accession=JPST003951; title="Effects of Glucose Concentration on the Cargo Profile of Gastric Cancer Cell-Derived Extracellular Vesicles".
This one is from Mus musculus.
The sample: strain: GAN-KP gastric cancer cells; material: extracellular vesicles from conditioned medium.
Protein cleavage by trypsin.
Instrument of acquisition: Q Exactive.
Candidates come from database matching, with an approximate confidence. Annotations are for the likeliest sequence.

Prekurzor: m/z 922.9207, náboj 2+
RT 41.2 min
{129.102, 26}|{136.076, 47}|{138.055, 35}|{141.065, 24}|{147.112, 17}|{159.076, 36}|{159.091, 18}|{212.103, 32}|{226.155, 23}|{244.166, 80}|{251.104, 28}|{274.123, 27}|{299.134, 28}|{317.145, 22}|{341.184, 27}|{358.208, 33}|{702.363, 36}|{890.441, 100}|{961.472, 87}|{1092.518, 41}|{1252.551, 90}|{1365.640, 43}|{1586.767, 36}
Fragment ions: 147.112 y1 +K, 244.166 y2 +P, 358.208 y3 +N, 702.363 y6 +GTW, 890.441 y8 +ST, 961.472 y9 +A, 1092.518 y10 +M, 1252.551 y11 +C(cam), 1365.640 y12 +L, 159.076 b2 +GT, 317.145 b4 +AS, 129.102 y1-H2O, 226.155 y2-H2O, 341.184 y3-NH3, 141.065 b2-H2O, 212.103 b3-H2O, 299.134 b4-H2O, 251.104 internal SY, 274.123 internal LC(cam), 136.076 Imm-Y, 159.091 Imm-W
Leading candidate: GTASYLC(cam)MASTGTWNPK (0.99)
Monoisotopic mass: 1843.8233 Da
Mass error: +1.9 ppm
Share of listed intensity explained: 92%
Cleavages seen: 11 of 16
Measured neutral mass: 1843.827 Da
Order not shown by the fragments: G1-T2, A3-S4, S10-T11, G12-W14